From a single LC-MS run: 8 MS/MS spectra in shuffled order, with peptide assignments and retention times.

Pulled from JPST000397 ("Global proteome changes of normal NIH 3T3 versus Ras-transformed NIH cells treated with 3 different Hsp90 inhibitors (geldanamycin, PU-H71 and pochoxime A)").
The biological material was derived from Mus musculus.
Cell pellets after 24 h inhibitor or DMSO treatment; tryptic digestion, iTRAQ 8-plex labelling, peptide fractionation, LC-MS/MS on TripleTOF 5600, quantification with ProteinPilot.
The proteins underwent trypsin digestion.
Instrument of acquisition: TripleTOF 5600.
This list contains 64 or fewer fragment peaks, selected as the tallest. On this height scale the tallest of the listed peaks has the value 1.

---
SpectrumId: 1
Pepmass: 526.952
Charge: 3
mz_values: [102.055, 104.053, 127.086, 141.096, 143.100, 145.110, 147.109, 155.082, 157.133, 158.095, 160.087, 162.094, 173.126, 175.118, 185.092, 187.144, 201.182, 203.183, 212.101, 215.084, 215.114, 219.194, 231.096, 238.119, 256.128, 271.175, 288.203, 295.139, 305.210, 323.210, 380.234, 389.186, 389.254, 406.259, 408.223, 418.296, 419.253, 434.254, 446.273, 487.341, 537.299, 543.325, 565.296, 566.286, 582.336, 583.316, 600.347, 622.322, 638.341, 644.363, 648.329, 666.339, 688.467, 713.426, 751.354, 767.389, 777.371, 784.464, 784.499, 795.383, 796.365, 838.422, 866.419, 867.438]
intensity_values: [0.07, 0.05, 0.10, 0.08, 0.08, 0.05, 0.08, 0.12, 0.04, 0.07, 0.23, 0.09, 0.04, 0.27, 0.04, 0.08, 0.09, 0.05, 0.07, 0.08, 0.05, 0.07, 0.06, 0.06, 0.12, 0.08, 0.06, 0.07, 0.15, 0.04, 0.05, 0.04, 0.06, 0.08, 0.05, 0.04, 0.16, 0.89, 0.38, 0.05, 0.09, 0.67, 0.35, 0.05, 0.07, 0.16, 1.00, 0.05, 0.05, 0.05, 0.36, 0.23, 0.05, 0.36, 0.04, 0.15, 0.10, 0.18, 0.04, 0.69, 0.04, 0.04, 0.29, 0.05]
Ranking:
1) [iTRAQ8plex]-EMTEALGPGTIR [very high, 99%]
Peak labels:
mz,ion
102.055,imm(E)
104.053,imm(M)
127.086,internal GP-CO
155.082,internal GP
158.095,y1-NH3
175.118,y1
212.101,internal GPG
231.096,internal TE
238.119,internal PGT-H2O
256.128,internal PGT
271.175,y2-NH3
288.203,y2
305.210,intact tag
389.254,y3
406.259,a1
434.254,b1
446.273,y4
537.299,a2
543.325,y5
565.296,b2
582.336,y6-H2O
583.316,y6-NH3
600.347,y6
638.341,a3
648.329,b3-H2O
666.339,b3
713.426,y7
767.389,a4
777.371,b4-H2O
784.464,y8
795.383,b4
838.422,a5
866.419,b5
Elution time: 27.5 minutes

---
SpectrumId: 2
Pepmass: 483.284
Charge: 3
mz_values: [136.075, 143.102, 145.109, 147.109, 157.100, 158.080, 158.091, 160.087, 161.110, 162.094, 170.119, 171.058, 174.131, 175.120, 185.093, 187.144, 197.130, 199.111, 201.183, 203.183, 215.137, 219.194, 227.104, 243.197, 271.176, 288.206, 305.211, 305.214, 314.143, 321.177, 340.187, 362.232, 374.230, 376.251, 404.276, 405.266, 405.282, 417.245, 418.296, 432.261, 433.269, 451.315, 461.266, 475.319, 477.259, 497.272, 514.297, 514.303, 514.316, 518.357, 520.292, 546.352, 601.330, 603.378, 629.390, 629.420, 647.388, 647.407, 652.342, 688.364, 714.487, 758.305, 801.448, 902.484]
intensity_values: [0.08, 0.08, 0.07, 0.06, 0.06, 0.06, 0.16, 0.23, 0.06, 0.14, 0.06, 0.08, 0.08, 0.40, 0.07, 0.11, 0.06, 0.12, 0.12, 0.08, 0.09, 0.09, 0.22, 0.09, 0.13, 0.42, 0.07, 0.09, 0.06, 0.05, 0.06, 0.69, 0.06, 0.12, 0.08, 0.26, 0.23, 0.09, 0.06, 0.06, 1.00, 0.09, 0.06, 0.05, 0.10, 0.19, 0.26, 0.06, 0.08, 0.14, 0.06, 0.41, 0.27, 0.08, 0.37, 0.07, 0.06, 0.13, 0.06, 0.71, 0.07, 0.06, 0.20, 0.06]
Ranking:
1) [iTRAQ8plex]-GALTLSSPEIR [very high, 99%]
Peak labels:
mz,ion
158.091,y1-NH3
175.120,y1
185.093,internal SP
187.144,internal LT-CO
197.130,internal LT-H2O
215.137,internal LT
227.104,internal PE
271.176,y2-NH3
288.206,y2
305.211,intact tag
340.187,internal PEI
362.232,b1
405.282,a2
417.245,y3
433.269,b2
497.272,y4-NH3
514.297,y4
518.357,a3
546.352,b3
601.330,y5
629.390,b4-H2O
647.407,b4
688.364,y6
801.448,y7
902.484,y8
Elution time: 27.4 minutes

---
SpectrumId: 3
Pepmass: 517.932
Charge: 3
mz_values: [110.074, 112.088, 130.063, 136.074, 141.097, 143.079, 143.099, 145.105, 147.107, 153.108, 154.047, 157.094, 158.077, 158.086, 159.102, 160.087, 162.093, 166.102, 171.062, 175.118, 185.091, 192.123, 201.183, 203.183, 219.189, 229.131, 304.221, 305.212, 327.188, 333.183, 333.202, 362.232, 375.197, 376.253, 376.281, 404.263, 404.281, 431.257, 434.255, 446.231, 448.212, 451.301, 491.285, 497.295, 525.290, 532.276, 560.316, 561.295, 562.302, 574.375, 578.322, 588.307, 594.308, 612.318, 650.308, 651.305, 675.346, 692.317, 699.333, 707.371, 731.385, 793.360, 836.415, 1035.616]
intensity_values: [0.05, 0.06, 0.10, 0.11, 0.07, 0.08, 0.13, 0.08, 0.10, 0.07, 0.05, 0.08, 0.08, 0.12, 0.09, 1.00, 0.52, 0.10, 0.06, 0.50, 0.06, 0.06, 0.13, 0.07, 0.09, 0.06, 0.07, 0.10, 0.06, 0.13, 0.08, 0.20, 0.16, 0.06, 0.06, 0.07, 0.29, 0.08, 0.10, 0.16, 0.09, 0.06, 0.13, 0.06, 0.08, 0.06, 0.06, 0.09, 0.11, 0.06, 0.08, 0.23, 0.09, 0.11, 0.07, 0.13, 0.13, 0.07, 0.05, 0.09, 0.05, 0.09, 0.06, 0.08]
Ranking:
1) [iTRAQ8plex]-WSEEQAAAAER [high, 90%]
Peak labels:
mz,ion
175.118,y1
305.212,intact tag
375.197,y3
446.231,y4
491.285,b1
560.316,b2-H2O
578.322,b2
588.307,y6
699.333,y7-NH3
707.371,b3
836.415,b4
Elution time: 20.4 minutes

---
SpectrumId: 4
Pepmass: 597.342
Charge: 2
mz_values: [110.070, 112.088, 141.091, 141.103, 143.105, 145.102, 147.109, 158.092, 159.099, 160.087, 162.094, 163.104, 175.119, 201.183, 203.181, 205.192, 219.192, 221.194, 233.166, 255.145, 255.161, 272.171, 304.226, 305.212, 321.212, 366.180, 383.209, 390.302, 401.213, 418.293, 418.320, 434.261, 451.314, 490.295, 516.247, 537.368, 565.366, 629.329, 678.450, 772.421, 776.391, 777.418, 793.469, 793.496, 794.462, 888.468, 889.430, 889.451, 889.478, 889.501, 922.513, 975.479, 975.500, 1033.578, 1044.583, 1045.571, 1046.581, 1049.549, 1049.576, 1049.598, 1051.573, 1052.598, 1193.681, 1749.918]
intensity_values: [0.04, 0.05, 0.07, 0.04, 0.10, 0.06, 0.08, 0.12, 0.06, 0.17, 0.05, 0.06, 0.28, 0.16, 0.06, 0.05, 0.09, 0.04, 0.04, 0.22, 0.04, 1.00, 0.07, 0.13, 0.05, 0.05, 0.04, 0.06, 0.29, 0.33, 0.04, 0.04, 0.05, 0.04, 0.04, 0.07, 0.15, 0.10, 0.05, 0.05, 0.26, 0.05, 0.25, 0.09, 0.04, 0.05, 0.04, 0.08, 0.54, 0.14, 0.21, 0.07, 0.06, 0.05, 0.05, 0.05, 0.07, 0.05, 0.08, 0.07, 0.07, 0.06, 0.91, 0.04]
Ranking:
1) [iTRAQ8plex]-LFIDEPR [very high, 99%]
Peak labels:
mz,ion
112.088,imm(R-NH3)
158.092,y1-NH3
175.119,y1
255.145,y2-NH3
272.171,y2
305.212,intact tag
383.209,y3-H2O
390.302,a1
401.213,y3
418.293,b1
516.247,y4
537.368,a2
565.366,b2
629.329,y5
678.450,b3
776.391,y6
793.469,b4
922.513,b5
1193.681,precursor
Elution time: 29.4 minutes

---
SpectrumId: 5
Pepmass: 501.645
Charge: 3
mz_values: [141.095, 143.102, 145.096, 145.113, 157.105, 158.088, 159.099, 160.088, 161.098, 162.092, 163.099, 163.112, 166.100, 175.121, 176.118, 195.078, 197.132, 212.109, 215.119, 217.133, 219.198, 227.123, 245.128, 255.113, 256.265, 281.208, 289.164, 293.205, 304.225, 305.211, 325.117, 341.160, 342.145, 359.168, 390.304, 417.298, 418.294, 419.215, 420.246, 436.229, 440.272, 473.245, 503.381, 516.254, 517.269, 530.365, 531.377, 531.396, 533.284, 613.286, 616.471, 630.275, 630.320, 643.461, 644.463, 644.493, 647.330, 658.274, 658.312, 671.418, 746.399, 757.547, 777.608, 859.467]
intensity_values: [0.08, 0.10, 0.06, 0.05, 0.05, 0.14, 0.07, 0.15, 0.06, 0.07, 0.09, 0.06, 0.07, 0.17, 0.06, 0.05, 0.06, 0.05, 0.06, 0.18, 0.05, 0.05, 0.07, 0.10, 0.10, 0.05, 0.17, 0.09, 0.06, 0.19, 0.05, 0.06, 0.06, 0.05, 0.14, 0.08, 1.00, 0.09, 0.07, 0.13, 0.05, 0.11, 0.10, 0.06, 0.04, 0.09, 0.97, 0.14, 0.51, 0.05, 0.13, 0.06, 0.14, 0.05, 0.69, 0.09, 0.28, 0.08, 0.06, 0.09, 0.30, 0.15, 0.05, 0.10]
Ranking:
1) [iTRAQ8plex]-LLILVNPFGGR [very high, 99%]
Peak labels:
mz,ion
175.121,y1
217.133,internal PF-CO
245.128,internal PF
289.164,y3
305.211,intact tag
359.168,internal NPF
390.304,a1
418.294,b1
436.229,y4
503.381,a2
516.254,y5-NH3
531.377,b2
533.284,y5
616.471,a3
644.463,b3
647.330,y6
746.399,y7
757.547,b4
859.467,y8
Elution time: 52.4 minutes

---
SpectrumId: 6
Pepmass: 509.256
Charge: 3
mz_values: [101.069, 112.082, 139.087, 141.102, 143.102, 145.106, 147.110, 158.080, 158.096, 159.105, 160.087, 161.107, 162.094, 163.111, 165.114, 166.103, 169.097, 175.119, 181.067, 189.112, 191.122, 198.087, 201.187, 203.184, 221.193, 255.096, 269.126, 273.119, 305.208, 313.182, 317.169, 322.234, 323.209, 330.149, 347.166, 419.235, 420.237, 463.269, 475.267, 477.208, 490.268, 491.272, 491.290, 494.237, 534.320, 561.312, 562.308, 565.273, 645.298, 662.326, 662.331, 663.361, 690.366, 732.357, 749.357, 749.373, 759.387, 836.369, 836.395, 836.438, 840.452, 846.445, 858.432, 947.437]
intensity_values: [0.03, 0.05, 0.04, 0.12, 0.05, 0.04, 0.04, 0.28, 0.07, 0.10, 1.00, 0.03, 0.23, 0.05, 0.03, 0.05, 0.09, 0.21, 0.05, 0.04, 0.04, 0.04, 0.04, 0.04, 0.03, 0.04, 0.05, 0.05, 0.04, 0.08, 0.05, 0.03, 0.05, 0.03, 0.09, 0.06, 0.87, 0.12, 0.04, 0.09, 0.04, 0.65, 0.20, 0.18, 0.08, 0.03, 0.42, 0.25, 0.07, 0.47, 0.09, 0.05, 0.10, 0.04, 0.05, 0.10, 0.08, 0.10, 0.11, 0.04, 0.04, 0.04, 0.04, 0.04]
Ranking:
1) [iTRAQ8plex]-DAAQSSPAFGDR [very high, 99%]
Peak labels:
mz,ion
141.102,internal PA-CO
169.097,internal PA
175.119,y1
273.119,y2-NH3
347.166,y3
420.237,b1
477.208,y4-NH3
491.272,b2
494.237,y4
534.320,a3
562.308,b3
565.273,y5
645.298,y6-NH3
662.326,y6
690.366,b4
749.357,y7
759.387,b5-H2O
836.395,y8
947.437,y9-NH3
Elution time: 14.3 minutes

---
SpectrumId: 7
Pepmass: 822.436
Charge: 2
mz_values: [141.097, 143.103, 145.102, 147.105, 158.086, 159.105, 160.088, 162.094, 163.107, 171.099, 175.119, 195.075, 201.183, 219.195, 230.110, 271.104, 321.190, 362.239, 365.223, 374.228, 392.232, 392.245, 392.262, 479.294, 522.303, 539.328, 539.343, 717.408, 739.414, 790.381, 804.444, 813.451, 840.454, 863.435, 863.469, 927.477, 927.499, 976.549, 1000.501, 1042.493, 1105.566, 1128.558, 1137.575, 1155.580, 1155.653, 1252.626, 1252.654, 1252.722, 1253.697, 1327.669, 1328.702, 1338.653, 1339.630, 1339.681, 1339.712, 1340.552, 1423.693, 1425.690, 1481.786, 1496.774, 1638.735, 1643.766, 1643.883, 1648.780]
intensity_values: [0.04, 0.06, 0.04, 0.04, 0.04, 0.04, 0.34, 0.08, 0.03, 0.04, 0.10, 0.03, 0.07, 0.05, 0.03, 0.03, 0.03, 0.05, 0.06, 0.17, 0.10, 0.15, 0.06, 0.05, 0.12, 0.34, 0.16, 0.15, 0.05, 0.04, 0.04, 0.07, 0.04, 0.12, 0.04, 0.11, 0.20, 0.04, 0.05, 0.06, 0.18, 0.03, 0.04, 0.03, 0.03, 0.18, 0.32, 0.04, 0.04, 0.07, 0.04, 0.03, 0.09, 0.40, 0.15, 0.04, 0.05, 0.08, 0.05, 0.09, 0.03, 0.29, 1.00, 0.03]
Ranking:
1) [iTRAQ8plex]-SPLDSTAEPPAVR [high, 90%]
Peak labels:
mz,ion
175.119,y1
392.245,b1
522.303,y5-NH3
539.328,y5
717.408,b4
739.414,y7
804.444,b5
813.451,precursor-H2O++
840.454,y8
927.499,y9
1105.566,b8
1137.575,y11-H2O
1155.580,y11
1252.654,y12
1643.883,precursor
Elution time: 21.7 minutes

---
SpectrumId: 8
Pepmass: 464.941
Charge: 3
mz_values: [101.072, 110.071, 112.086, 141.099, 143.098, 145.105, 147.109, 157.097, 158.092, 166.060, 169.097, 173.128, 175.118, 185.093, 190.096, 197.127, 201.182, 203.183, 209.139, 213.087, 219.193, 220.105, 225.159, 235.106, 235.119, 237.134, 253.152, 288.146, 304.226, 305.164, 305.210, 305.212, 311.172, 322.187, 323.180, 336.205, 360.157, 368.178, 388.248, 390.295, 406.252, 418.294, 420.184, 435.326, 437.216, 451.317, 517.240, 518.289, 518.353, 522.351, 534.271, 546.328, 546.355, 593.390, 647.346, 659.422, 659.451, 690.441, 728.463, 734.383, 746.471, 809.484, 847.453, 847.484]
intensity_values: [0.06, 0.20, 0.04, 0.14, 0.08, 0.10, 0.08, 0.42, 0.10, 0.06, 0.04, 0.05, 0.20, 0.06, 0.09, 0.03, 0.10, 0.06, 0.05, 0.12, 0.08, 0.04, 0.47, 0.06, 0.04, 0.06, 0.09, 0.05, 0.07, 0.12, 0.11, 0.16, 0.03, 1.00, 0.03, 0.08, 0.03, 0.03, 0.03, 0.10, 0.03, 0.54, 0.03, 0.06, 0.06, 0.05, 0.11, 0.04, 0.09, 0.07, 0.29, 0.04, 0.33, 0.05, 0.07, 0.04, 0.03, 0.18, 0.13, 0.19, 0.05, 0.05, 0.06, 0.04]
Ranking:
1) [iTRAQ8plex]-LQLSLPDFR [very high, 99%]
Peak labels:
mz,ion
101.072,imm(Q)
112.086,imm(R-NH3)
158.092,y1-NH3
175.118,y1
185.093,internal PD-CO
213.087,internal PD
305.164,y2-NH3
305.212,intact tag
322.187,y2
360.157,internal PDF
390.295,a1
418.294,b1
420.184,y3-NH3
437.216,y3
517.240,y4-NH3
518.353,a2
534.271,y4
546.355,b2
647.346,y5
659.451,b3
728.463,b4-H2O
734.383,y6
746.471,b4
847.453,y7
Elution time: 42.8 minutes